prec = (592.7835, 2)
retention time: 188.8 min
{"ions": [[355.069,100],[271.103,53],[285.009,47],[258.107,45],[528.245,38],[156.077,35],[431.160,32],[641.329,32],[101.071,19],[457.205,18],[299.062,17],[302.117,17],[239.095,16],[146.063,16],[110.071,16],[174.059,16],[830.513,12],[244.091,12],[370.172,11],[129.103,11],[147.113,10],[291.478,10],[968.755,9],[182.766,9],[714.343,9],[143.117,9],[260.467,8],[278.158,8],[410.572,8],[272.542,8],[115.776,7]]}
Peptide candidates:
* (+42.01)-MQEIIASVDH - high, 99%
Mods: acetylation on the N-terminus; Monoisotopic mass: 1183.5543 Da; Intensity explained: 53%; Bonds covered: 9 of 9; Neutral mass: 1183.552 Da; Stretches of unproven order: none
Matched peaks:
m/z 271.10: y2
m/z 258.11: internal QE
m/z 528.25: y5
m/z 156.08: y1
m/z 431.16: b3
m/z 641.33: y6
m/z 101.07: immonium Q
m/z 457.21: y4
m/z 302.12: b2
m/z 146.06: a1
m/z 110.07: immonium H
m/z 174.06: b1
m/z 370.17: y3

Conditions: Source species: Homo sapiens. Sample conditions: method: Q Exactive, LC-MS/MS. Fragmented by HCD.